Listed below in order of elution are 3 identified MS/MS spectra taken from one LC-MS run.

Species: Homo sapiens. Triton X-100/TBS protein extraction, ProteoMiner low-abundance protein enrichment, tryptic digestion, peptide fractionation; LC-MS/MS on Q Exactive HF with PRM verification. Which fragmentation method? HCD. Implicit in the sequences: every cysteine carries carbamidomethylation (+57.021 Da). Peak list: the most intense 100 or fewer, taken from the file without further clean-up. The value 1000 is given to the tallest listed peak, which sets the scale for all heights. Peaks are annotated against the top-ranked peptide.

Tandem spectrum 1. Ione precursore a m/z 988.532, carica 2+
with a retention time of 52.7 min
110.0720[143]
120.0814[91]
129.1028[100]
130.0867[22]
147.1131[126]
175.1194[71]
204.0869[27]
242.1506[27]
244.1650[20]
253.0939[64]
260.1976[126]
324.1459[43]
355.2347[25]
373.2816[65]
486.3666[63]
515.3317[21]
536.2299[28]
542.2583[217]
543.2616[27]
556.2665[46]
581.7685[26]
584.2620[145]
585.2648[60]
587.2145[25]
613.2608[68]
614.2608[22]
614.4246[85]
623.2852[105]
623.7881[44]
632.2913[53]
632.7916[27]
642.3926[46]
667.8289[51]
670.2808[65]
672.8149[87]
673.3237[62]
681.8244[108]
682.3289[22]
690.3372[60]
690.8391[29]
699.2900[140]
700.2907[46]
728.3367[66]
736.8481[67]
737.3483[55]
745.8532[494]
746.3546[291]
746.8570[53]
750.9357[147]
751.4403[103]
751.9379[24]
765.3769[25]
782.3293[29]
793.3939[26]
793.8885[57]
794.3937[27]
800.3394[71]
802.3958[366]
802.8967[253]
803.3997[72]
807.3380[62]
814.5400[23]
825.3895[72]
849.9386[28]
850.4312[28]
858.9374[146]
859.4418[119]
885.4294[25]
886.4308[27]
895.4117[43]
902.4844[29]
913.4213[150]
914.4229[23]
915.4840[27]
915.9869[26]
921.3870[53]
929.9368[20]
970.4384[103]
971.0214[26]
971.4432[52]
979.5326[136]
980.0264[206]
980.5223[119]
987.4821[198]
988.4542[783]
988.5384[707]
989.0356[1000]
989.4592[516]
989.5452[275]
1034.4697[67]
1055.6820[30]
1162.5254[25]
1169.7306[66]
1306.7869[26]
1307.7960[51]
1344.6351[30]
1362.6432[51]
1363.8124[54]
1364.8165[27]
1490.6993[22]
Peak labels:
  147.1131 y1 +K
  260.1976 y2 +I
  373.2816 y3 +L
  486.3666 y4 +L
  614.4246 y5 +Q
  814.5400 y7 +TV
  1055.6820 y9 +LQ
  1169.7306 y10 +N
  1306.7869 y11 +H
  1363.8124 y12 +G
  750.9357 y13++ +H
  902.4844 y16++ +STD
  613.2608 b6
  670.2808 b7 +G
  807.3380 b8 +H
  921.3870 b9 +N
  1034.4697 b10 +L
  1162.5254 b11 +Q
  581.7685 b11++
  632.2913 b12++ +T
  1362.6432 b13 +V
  681.8244 b13++
  1490.6993 b14 +Q
  745.8532 b14++
  802.3958 b15++ +L
  858.9374 b16++ +L
  915.4840 b17++ +I
  129.1028 y1-H2O
  130.0867 y1-NH3
  623.2852 b12-H2O++
  1344.6351 b13-H2O
  672.8149 b13-H2O++
  736.8481 b14-H2O++
  793.3939 b15-H2O++
  793.8885 b15-NH3++
  849.9386 b16-H2O++
  585.2648 a6
  979.5326 precursor-H2O++
  980.0264 precursor-NH3++
  988.5384 precursor++
  242.1506 int. LQ
  253.0939 int. DH
  355.2347 int. QLL
  110.0720 H immonium
  614.2608 b6 M+1
  623.7881 b12-H2O++ M+1
  632.7916 b12++ M+1
  682.3289 b13++ M+1
  737.3483 b14-H2O++ M+1
  746.3546 b14++ M+1
  746.8570 b14++ M+2
  751.4403 y13++ M+1
  751.9379 y13++ M+2
  794.3937 b15-NH3++ M+1
  802.8967 b15++ M+1
  803.3997 b15++ M+2
  859.4418 b16++ M+1
  915.9869 b17++ M+1
  980.5223 precursor-NH3++ M+1
  989.0356 precursor++ M+1
  989.5452 precursor++ M+2
  1364.8165 y12 M+1
Best hit: ATSTDHGHNLQTVQLLIK, very strong, 99%
Calculated monoisotopic mass: 1975.0487 Da
Explained intensity: 66%
Bonds covered: 14 of 17
Protein match: Spectrin beta chain, non-erythrocytic 1 (SPTBN1, Q01082)
Species: Homo sapiens
Residues whose order the peaks leave open: A1-T2, S3-D5

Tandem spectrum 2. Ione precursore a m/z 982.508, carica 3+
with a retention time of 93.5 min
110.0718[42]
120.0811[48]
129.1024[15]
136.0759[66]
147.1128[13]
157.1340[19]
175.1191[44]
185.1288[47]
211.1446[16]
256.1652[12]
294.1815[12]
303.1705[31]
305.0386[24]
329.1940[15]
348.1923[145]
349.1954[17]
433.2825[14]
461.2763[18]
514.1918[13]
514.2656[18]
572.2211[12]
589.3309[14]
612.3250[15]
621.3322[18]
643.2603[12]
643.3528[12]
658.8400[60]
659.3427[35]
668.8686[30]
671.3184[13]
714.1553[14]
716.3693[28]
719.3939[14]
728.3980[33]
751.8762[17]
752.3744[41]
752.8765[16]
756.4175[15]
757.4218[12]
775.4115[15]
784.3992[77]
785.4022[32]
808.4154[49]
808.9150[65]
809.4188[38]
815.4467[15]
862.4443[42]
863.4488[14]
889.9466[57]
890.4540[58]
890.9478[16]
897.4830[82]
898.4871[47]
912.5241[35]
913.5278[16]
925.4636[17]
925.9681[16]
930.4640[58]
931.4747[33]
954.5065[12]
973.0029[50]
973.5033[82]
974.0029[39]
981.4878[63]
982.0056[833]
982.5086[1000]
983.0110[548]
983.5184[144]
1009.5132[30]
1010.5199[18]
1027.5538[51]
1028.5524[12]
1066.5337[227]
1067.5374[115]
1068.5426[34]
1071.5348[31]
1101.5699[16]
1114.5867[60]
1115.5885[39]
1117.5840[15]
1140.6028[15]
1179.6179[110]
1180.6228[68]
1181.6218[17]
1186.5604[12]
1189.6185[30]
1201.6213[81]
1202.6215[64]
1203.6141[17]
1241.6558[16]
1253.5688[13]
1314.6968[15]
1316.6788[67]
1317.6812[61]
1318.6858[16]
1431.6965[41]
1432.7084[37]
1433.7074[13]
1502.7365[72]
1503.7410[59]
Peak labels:
  175.1191 y1 +R
  589.3309 y5
  775.4115 y6 +W
  862.4443 y7 +S
  1009.5132 y8 +F
  1066.5337 y9 +G
  1179.6179 y10 +L
  1316.6788 y11 +H
  658.8400 y11++
  1431.6965 y12 +D
  1502.7365 y13 +A
  751.8762 y13++
  808.4154 y14++ +I
  889.9466 y15++ +Y
  925.4636 y16++ +A
  973.0029 y17-H2O++
  973.5033 y17-NH3++
  1314.6968 y22-H2O++
  982.5086 precursor+++
  157.1340 int. LA-CO
  185.1288 int. LA
  348.1923 int. LAY
  461.2763 int. LAYI
  110.0718 H immonium
  120.0811 F immonium
  136.0759 Y immonium
  349.1954 int. LAY M+1
  659.3427 y11++ M+1
  808.9150 y14++ M+1
  809.4188 y14++ M+2
  863.4488 y7 M+1
  890.4540 y15++ M+1
  890.9478 y15++ M+2
  925.9681 y16++ M+1
  974.0029 y17-NH3++ M+1
  1010.5199 y8 M+1
  1067.5374 y9 M+1
  1068.5426 y9 M+2
  1180.6228 y10 M+1
  1181.6218 y10 M+2
  1317.6812 y11 M+1
  1318.6858 y11 M+2
  1432.7084 y12 M+1
  1433.7074 y12 M+2
  1503.7410 y13 M+1
Best hit: (+42.01)-QERIEERLAYIADHLGFSWTELAR, strong, 90%
Calculated monoisotopic mass: 2944.4832 Da
Explained intensity: 52%
Bonds covered: 13 of 23
Protein match: Ankyrin-2 (ANK2, Q01484)
Species: Homo sapiens
Residues whose order the peaks leave open: Q1-L8, T20-A23

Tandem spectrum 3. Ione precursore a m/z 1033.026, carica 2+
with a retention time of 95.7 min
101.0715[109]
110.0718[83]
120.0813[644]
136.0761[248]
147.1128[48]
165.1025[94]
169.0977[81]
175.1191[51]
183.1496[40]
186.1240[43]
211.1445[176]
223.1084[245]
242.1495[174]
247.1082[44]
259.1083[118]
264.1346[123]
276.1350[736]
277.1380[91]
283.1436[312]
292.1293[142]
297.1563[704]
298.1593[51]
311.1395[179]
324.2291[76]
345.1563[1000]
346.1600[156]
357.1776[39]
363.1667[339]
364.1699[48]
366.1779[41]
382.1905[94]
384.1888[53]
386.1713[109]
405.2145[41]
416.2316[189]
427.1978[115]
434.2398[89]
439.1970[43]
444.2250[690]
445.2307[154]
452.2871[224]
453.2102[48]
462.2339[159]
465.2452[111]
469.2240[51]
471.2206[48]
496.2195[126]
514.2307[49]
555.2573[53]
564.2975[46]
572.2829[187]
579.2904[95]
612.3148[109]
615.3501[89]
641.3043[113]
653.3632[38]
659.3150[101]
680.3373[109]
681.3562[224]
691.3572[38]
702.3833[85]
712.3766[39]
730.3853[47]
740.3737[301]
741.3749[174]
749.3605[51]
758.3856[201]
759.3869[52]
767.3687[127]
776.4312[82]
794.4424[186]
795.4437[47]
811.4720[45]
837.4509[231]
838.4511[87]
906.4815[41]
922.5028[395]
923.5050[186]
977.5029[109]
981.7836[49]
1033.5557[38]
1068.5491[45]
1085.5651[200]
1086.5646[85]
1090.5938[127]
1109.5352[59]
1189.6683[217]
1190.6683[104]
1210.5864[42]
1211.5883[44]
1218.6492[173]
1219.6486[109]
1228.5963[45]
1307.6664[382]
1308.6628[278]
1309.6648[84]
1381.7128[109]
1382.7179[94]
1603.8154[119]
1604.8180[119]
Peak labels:
  223.1084 y2 +FG
  386.1713 y3 +Y
  514.2307 y4 +Q
  837.4509 y7 +PLL
  1307.6664 y12
  1603.8154 y15 +PAQ
  276.1350 b2 +FQ
  363.1667 b3 +S
  462.2339 b4 +V
  758.3856 b7 +PAQ
  1228.5963 b12
  496.2195 y4-H2O
  906.4815 y8-H2O
  259.1083 b2-NH3
  345.1563 b3-H2O
  444.2250 b4-H2O
  612.3148 b6-H2O
  740.3737 b7-H2O
  1210.5864 b12-H2O
  434.2398 a4
  730.3853 a7
  169.0977 int. PA
  183.1496 int. PL-CO
  211.1445 int. PL
  242.1495 int. LQ
  264.1346 int. QY-CO
  283.1436 int. YF-CO
  292.1293 int. QY
  297.1563 int. PAQ
  311.1395 int. YF
  324.2291 int. PLL
  384.1888 int. PGQT
  405.2145 int. LQY
  439.1970 int. QYF
  452.2871 int. PLLQ
  471.2206 int. PGQTS
  579.2904 int. PAQPGQ
  615.3501 int. PLLQY
  101.0715 Q immonium
  120.0813 F immonium
  136.0761 Y immonium
  277.1380 b2 M+1
  298.1593 int. PAQ M+1
  346.1600 b3-H2O M+1
  364.1699 b3 M+1
  445.2307 b4-H2O M+1
  741.3749 b7-H2O M+1
  759.3869 b7 M+1
  838.4511 y7 M+1
  1211.5883 b12-H2O M+1
  1308.6628 y12 M+1
  1309.6648 y12 M+2
  1604.8180 y15 M+1
Best hit: FQSVPAQPGQTSPLLQYFG, very strong, 99%
Calculated monoisotopic mass: 2064.0316 Da
Explained intensity: 68%
Bonds covered: 8 of 18
Protein match: Clathrin heavy chain 1 (CLTC, Q00610)
Species: Homo sapiens
Residues whose order the peaks leave open: F1-Q2, P5-Q7, P8-S12, P13-L15, F18-G19